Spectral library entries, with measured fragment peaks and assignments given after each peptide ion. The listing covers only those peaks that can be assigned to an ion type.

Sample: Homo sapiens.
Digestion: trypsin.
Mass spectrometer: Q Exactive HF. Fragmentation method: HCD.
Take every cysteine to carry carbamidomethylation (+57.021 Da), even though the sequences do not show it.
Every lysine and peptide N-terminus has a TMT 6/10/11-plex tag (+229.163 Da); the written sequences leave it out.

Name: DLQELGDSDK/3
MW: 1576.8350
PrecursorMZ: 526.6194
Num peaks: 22
145.0608 7 int. GD-28
171.1127 5 int. LG
173.0557 21 int. GD
175.0714 8 int. DS-28
185.0557 5 int. DS-18
203.0662 6 int. DS
230.1701 57 tag ion
286.1396 11 int. LGD
345.1967 55 b1
376.2753 98 y1
430.2861 21 a2
458.2808 63 b2
491.3026 34 y2
558.3448 21 a3
578.3348 41 y3
586.3398 100 b3
687.3871 45 a4
693.3638 15 y4
698.3538 6 b4-17
715.3823 95 b4
732.3723 8 y5-18
750.3831 42 y5
Confidence: 99%

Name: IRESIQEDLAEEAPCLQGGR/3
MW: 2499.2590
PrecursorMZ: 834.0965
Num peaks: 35
158.0925 5 y1-17
173.0922 5 int. AE-28
175.1189 15 y1
201.0869 6 int. AE
230.0959 6 int. PC-28
230.1702 38 tag ion
258.0909 11 int. PC
258.1081 4 int. QE
289.1618 5 y3
355.1244 4 int. QED-18
373.1354 4 int. QED
394.1976 6 y7^2
417.2201 6 y4
478.7900 11 b6^2
499.2332 6 int. PCLQ
530.3041 6 y5
543.3107 10 b7^2
591.8197 5 b8-18^2
600.8247 100 b8^2
657.3667 19 b9^2
690.3350 9 y6
692.8838 12 b10^2
698.4033 7 b4-17
757.4039 9 b11^2
787.3870 35 y7
811.4873 6 b5-17
821.9276 5 b12^2
858.4249 23 y8
956.5704 4 b6
987.4645 11 y9
1116.5100 11 y10
1183.6130 4 b8-17
1187.5486 13 y11
1200.6412 18 b8
1300.6320 5 y12
Confidence: 99%